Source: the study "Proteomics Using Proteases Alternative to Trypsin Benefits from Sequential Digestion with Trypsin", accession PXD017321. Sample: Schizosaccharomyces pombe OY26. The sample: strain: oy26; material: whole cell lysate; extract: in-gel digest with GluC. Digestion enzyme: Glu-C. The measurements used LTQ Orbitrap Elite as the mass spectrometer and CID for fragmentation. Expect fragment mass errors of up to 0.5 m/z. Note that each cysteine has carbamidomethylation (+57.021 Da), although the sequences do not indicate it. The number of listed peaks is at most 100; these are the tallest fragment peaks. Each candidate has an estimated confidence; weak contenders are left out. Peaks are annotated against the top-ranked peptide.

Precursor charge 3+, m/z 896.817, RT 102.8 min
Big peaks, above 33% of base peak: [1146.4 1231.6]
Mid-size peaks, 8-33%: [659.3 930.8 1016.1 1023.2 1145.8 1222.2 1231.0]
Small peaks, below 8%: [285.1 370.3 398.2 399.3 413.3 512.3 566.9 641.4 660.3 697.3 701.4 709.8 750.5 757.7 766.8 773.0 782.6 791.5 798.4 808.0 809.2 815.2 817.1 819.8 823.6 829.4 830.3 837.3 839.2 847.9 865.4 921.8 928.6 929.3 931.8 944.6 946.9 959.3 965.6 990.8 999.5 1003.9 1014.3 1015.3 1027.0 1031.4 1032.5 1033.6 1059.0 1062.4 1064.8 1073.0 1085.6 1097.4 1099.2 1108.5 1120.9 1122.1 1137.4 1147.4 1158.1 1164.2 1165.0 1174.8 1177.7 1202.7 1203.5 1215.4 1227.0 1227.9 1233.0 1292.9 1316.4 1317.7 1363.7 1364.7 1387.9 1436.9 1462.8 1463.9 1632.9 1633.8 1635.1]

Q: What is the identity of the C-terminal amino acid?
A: It is glutamate (E).

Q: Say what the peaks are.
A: 1146.4 y24^2+, 1231.6 y26^2+, 930.8 b20^2+, 659.3 y6, 829.4 y8, 398.2 b4, 1120.9 b24^2+, 959.3 b21^2+, 285.1 b3, 660.3 y6 isotope, 1097.4 y23^2+, 830.3 y8 isotope, 399.3 b4 isotope

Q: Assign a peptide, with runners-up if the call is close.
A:
#1 NIGIPAAASFKHVSPAGAAVGLPLSDVE - very strong, 98%

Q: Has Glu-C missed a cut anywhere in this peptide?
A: Zero missed sites.

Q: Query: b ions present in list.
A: b3, b4, b20, b21 and b24.

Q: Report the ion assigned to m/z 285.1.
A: What appears at m/z 285.1 is b3, namely the first 3 residues (NIG), charge 1+.